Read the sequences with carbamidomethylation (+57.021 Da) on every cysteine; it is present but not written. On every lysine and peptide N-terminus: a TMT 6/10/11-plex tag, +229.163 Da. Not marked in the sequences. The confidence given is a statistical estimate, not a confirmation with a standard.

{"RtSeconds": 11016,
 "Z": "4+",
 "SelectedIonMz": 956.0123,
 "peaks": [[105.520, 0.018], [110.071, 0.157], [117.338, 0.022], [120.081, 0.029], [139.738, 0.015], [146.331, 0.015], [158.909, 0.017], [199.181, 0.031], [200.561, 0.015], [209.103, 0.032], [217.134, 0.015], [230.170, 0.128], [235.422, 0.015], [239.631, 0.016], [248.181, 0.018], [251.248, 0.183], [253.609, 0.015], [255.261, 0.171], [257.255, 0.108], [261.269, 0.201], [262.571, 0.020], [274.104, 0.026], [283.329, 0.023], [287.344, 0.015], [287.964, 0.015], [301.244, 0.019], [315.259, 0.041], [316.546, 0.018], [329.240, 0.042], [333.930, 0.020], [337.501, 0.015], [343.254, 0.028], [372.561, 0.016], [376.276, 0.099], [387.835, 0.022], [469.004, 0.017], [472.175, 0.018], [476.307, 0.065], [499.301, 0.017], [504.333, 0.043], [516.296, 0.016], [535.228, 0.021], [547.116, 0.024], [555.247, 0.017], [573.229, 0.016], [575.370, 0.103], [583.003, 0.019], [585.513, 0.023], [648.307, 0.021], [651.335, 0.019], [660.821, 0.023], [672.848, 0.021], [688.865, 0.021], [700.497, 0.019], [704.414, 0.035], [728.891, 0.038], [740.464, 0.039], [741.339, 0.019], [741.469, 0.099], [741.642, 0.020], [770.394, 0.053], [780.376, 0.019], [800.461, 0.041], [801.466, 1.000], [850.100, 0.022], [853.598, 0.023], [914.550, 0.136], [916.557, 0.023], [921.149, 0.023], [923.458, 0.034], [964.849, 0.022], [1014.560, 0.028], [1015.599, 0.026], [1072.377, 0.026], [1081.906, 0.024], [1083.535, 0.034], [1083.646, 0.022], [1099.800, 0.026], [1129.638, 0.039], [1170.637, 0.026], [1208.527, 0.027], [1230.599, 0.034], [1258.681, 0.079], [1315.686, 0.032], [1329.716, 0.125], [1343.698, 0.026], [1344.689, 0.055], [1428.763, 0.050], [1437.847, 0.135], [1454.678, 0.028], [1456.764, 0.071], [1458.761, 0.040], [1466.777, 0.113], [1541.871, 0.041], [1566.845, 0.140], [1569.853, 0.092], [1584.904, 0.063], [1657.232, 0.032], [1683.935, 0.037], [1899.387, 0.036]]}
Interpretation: GDRPDAQNFLIIITDGVSNVHAENTIPEAQK
Assignment confidence: 0.99
Modifications: only the fixed ones
Calculated monoisotopic mass: 3820.0161 Da
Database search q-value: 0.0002
Protein match: Collagen, type VI, alpha (MGAL_10B022863, A0A8B6H779)
Location: 6133-6163
Organism: Mytilus galloprovincialis
Order not fixed by the main ion series: G1-D5, A6-N8, I13-V20
Fragment ions: H immonium 110.071 | F immonium 120.081 | HA internal 209.103 | intact tag 230.170 | TDG internal 274.104 | y1 376.276 | y7-18^2 499.301 | y2 504.333 | y3 575.370 | y4 704.414 | b11^2 728.891 | b5 770.394 | y5 801.466 | y6 914.550 | y7 1015.599 | b8 1083.535 | y8 1129.638 | b9 1230.599 | y9 1258.681 | a10 1315.686 | y10 1329.716 | b10 1343.698 | b11 1456.764 | y11 1466.777 | b12 1569.853

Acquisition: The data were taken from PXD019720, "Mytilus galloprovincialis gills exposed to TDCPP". Sample source (organism): Mytilus galloprovincialis. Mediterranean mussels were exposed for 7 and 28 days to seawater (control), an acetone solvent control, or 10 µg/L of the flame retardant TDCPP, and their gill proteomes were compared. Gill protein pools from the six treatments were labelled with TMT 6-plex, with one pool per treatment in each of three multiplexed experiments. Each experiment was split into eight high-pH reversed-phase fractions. The sample: run type: fraction series; material: gills; mixed conditions: control, solvent control (acetone) and TDCPP 10 µg/L at 7 and 28 days; extract: high pH reversed-phase peptide fraction; fraction: fraction 6. The digest was prepared with trypsin. The peptides were measured on LTQ Orbitrap Elite.